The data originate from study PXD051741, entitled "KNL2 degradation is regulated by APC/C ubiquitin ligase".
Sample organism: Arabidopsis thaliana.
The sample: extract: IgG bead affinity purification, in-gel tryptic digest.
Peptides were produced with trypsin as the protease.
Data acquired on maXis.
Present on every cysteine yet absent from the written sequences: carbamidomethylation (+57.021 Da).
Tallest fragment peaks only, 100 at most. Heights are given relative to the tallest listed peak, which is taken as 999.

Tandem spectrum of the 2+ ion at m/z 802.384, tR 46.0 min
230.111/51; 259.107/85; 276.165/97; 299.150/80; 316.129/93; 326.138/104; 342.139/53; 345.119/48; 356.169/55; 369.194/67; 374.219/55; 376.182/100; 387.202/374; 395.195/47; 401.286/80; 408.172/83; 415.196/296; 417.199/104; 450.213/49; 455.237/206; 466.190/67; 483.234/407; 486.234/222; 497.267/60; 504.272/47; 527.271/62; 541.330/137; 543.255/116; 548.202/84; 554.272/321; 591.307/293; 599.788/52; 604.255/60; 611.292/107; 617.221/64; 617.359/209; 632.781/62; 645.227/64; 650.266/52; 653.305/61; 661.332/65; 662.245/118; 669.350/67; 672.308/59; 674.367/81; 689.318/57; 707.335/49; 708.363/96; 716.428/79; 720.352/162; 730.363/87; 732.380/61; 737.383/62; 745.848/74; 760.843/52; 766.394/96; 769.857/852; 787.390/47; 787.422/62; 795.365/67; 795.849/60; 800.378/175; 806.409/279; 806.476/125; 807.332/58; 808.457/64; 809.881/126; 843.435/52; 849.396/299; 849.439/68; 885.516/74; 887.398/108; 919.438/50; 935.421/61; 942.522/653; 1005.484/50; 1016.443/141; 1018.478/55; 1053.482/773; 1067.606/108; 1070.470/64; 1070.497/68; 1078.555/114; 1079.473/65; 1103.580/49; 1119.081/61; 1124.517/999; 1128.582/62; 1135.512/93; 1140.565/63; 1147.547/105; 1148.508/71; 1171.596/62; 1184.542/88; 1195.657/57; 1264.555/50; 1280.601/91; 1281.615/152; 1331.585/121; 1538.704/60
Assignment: LGDM(ox)DNPEVSELLR
Certainty: 90%
Modified residues: oxidation on M4
Theoretical neutral mass: 1602.7559 Da
Explained intensity: 11%
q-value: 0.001
From protein: Conserved oligomeric Golgi complex subunit 6 (AXX17_At1g32370, A0A178WML0)
Position in protein: 209-222
Order not shown by the fragments: G2-M4, P7-E8, S10-E11, L12-R14
Fragment ions: y3 401.29; b5 548.20; y5 617.36; b6 662.25; y6 716.43; y13(2+) 745.85; y8 942.52; y10 1171.60